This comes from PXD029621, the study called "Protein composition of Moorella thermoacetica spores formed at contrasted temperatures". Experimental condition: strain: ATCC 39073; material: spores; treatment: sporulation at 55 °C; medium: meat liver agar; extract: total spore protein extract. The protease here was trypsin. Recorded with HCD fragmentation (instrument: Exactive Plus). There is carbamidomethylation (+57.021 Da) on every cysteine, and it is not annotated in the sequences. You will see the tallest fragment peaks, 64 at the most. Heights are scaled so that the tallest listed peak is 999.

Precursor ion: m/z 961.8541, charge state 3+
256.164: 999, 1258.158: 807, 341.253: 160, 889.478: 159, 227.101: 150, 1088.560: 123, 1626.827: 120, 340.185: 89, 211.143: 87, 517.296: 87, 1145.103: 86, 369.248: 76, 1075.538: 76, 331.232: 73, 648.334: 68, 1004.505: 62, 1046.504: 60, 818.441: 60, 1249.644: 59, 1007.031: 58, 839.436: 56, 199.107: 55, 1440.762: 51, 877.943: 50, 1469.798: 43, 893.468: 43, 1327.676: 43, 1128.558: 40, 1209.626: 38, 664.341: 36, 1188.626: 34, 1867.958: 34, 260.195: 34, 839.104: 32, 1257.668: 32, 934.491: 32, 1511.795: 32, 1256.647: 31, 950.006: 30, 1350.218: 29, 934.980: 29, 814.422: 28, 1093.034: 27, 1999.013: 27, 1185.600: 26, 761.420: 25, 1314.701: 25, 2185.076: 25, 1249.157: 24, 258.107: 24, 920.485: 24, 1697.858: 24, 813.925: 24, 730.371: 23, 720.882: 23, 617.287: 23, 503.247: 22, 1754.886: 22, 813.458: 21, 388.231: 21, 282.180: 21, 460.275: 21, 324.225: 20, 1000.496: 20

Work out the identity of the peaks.
199.107	int. PE-28
211.143	int. IP
227.101	int. PE
256.164	b3
258.107	int. ADA
260.195	y2
282.180	int. AIP
331.232	y3
340.185	int. IPE
341.253	a4
369.248	b4
460.275	y4
503.247	int. PEIY
517.296	y5
617.287	int. PEIYN
648.334	y6
730.371	int. PEIYNL
761.420	y7
813.458	y16^2+
818.441	y8
889.478	y9
893.468	y17^2+
950.006	y18^2+
1004.505	y10
1007.031	y19^2+
1075.538	y11
1088.560	y20^2+
1145.103	y21^2+
1188.626	y12
1209.626	y22^2+
1249.157	y23-18^2+
1249.644	y23-17^2+
1258.158	y23^2+
1314.701	y24^2+
1350.218	y25^2+
1469.798	y15
1511.795	b13

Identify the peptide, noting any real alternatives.
ALAIPEIYNLCRPLAIADAGLMGEAIK - 99%

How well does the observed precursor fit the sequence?
With a calculated m/z of 961.8539, the error comes to +0.2 ppm.

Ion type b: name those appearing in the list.
b3, b4 and b13.

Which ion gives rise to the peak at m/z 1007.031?
m/z 1007.031 is y19^2+: the last 19 residues (NLCRPLAIADAGLMGEAIK), charge 2+.